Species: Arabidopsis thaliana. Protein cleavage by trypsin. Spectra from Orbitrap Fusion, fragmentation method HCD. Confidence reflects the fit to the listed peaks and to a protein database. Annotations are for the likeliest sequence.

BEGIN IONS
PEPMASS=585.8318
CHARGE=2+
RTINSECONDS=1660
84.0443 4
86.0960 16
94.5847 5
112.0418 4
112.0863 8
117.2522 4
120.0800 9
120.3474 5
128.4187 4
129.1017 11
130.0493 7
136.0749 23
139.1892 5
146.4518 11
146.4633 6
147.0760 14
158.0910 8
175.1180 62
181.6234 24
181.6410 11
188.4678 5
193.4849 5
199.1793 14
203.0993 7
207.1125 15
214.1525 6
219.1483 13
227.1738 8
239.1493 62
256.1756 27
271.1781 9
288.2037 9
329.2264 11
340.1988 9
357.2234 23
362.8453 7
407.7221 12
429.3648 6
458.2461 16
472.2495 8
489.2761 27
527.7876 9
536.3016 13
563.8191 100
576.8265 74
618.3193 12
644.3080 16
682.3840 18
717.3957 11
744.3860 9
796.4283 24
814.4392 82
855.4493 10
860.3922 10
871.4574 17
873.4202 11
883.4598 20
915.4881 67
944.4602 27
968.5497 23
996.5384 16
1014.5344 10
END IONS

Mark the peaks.
y1 (175.1180) | y2 (288.2037) | y4 (489.2761) | y5 (618.3193) | y7 (814.4392) | y7++ (407.7221) | y8 (915.4881) | y8++ (458.2461) | y9++ (536.3016) | b2 (256.1756) | b3 (357.2234) | b6 (682.3840) | b7 (796.4283) | b8 (883.4598) | b9 (996.5384) | y1-NH3 (158.0910) | y2-NH3 (271.1781) | y4-NH3 (472.2495) | y9-NH3++ (527.7876) | b2-NH3 (239.1493) | b3-NH3 (340.1988) | a3 (329.2264) | a9 (968.5497) | parent-H2O++ (576.8265) | immonium E-H2O (84.0443) | immonium L/I (86.0960) | immonium R-NH3 (112.0863)

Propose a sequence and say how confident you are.
VRTPVENSLR
Reliability: secure, 99%
Also possible: nothing close

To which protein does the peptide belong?
Heat shock 70 kDa protein 7, chloroplastic (HSP70-7, Q9LTX9), residues 387 to 396; the same sequence is also encoded elsewhere (other genes: 4).